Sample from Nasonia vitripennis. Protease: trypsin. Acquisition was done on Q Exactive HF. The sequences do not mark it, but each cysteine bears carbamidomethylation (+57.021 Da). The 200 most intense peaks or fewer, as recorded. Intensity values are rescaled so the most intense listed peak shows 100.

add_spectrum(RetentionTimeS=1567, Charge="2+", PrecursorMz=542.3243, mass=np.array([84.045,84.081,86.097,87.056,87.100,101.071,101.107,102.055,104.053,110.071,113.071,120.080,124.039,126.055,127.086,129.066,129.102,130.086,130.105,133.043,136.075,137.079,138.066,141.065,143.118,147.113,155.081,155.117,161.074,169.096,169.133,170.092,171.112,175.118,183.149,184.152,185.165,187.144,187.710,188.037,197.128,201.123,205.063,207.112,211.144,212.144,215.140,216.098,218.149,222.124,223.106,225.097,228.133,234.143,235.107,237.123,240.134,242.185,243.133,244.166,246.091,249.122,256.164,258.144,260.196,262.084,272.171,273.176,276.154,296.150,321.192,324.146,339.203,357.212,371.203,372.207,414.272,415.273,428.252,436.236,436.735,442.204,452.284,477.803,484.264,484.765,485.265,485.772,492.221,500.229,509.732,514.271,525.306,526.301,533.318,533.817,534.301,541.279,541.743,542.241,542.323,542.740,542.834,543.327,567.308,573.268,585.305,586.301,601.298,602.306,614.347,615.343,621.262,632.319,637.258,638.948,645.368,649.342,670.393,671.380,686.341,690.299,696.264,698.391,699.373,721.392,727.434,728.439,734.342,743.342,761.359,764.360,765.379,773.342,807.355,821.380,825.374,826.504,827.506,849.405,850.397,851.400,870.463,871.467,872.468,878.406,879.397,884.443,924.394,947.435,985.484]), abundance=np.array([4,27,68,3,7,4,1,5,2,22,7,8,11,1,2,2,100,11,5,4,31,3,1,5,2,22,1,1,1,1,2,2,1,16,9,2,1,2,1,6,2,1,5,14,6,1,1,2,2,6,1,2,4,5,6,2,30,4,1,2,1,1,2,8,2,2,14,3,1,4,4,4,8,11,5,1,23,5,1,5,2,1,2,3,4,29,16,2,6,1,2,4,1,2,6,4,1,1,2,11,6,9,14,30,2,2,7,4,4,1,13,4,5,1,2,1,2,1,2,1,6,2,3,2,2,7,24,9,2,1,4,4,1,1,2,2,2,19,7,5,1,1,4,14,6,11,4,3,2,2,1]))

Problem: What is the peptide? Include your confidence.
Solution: EKVLAEPGIK
Assignment confidence: confident
Other candidates: none close

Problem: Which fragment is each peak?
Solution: 147.113 -> y1 +K, 260.196 -> y2 +I, 414.272 -> y4 +PG, 614.347 -> y6 +AE, 727.434 -> y7 +L, 826.504 -> y8 +V, 477.803 -> y9++ +K, 258.144 -> b2 +EK, 357.212 -> b3 +V, 129.102 -> y1-H2O, 130.086 -> y1-NH3, 242.185 -> y2-H2O, 525.306 -> y5-H2O, 240.134 -> b2-H2O, 339.203 -> b3-H2O, 452.284 -> b4-H2O, 102.055 -> a1, 533.318 -> p-H2O++, 542.323 -> p++, 84.045 -> imm E-H2O, 84.081 -> imm K-NH3, 86.097 -> imm L/I, 101.107 -> imm K, 87.100 -> imm L/I 13C, 130.105 -> y1-H2O 13C, 415.273 -> y4 13C, 533.817 -> p-H2O++ 13C, 728.439 -> y7 13C, 827.506 -> y8 13C

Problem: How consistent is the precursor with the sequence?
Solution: Taking 542.3241 as the calculated m/z, the error equals +0.4 ppm.

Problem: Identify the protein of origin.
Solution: glutathione transferase (100115049, A0A7M6US12), residues 182 to 191.

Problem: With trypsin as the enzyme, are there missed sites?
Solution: Missed cleavage count: 1; located after K2.

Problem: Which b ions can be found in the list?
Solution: b2 and b3.